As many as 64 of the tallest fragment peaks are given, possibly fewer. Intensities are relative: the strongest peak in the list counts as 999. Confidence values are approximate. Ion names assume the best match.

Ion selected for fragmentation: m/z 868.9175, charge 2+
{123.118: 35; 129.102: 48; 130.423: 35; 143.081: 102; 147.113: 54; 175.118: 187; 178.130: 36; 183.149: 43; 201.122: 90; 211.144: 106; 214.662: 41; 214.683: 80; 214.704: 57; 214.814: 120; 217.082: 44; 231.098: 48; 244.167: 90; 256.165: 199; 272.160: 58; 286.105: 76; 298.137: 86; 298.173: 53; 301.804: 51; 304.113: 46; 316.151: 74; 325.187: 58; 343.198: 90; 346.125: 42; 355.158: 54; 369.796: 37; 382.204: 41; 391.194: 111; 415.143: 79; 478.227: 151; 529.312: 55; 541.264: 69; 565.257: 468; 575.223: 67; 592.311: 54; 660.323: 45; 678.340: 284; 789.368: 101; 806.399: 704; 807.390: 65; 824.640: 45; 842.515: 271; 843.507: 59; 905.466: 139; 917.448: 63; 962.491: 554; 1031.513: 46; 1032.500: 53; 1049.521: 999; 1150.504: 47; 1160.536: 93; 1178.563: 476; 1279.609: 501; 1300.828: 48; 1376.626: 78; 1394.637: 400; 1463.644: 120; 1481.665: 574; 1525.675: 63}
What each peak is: {"y1+ +R": 175.118, "y3+ +SE": 391.194, "y4+ +S": 478.227, "y5+ +S": 565.257, "y6+ +L": 678.340, "y7+ +Q": 806.399, "y8+ +V": 905.466, "y9+ +G": 962.491, "y10+ +S": 1049.521, "y11+ +E": 1178.563, "y12+ +T": 1279.609, "y13+ +D": 1394.637, "y14+ +S": 1481.665, "b2+ +AA": 143.081, "b3+ +L": 256.165, "b4+ +S": 343.198, "y6-H2O+": 660.323, "y7-NH3+": 789.368, "y10-H2O+": 1031.513, "y10-NH3+": 1032.500, "y13-H2O+": 1376.626, "b4-H2O+": 325.187, "b6-H2O+": 541.264, "int. LS": 201.122, "int. DT": 217.082, "int. TE": 231.098, "int. ALS": 272.160, "int. SDT-H2O": 286.105, "int. LSD-H2O": 298.137, "int. SDT": 304.113, "int. LSD": 316.151, "int. DTE": 346.125}
Assignment: AALSDTESGVQLSSSER (confidence 0.99)
Error: -1.1 ppm
Matched intensity: 77%
Backbone bonds with an ion: 14 of 16
Observed mass: 1735.820 Da
Order not shown by the fragments: S15-E16

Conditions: Organisms in this study: Bos taurus and Mus musculus. Experimental condition: material: retina serial section; section number: 3. The sample was digested using trypsin. The instrument was Q Exactive HF, and the fragmentation method was HCD.